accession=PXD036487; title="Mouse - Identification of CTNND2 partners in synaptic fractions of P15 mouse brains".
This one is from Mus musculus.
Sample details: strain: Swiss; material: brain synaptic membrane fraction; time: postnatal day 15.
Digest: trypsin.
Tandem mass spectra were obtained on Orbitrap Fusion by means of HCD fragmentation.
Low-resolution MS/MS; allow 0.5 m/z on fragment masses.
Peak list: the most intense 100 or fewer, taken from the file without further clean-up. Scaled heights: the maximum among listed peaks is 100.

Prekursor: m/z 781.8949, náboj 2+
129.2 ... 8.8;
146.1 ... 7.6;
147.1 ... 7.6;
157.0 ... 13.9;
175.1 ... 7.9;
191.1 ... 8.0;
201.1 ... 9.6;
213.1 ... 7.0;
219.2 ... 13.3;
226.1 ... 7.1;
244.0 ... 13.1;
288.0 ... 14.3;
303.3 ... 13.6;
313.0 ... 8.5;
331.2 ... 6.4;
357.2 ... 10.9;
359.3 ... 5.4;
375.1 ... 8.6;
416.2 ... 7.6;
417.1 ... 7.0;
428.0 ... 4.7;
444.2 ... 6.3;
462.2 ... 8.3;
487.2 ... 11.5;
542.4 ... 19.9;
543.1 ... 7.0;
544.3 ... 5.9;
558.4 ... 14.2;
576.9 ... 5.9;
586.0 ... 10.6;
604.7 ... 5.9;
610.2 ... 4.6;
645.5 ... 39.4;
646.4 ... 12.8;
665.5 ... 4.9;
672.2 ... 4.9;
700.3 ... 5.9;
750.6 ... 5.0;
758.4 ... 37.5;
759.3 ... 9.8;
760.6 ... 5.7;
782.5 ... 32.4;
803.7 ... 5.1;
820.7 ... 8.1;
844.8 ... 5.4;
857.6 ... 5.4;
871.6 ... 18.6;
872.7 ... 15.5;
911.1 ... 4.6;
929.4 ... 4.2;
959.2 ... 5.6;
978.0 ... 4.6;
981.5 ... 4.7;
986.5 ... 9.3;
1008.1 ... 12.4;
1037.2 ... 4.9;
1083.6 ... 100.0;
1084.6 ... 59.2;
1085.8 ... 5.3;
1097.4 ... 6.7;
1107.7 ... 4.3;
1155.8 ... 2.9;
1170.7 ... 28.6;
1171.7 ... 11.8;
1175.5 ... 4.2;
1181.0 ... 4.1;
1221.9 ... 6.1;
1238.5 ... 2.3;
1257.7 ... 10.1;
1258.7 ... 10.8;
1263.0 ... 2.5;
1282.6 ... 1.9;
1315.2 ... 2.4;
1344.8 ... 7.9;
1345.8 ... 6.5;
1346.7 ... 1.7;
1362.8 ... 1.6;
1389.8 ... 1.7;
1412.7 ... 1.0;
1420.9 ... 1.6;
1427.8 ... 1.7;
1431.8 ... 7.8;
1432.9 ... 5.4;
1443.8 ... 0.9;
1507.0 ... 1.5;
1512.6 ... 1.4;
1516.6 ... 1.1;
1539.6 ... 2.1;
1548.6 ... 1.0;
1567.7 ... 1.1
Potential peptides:
- MSSSSPDLLSAALGAR [very high]
Mods: none | Molecular formula: C64H111N19O24S | Theoretical neutral mass: 1561.7770 Da | Precursor error: -1.1 ppm | Share of listed intensity explained: 57% | Bonds covered: 14 of 15 | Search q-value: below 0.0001 | Source protein: Mitogen-activated protein kinase kinase kinase 12 (Map3k12, Q60700) | Protein's organism: Mus musculus | Order not shown by the fragments: G14-A15
Fragment matches: 175.1 y1+ | 191.1 a2+ | 201.1 b2-H2O+ | 219.2 b2+ | 303.3 y3+ | 375.1 b4-H2O+ | 416.2 y4+ | 462.2 b5-H2O+ | 487.2 y5+ | 542.4 y11++ | 558.4 y6+ | 586.0 y12++ | 645.5 y7+ | 646.4 y7+ isotope | 758.4 y8+ | 759.3 y8+ isotope | 871.6 y9+ | 986.5 y10+ | 1083.6 y11+ | 1084.6 y11+ isotope | 1170.7 y12+ | 1171.7 y12+ isotope | 1257.7 y13+ | 1344.8 y14+ | 1345.8 y14+ isotope | 1431.8 y15+ | 1432.9 y15+ isotope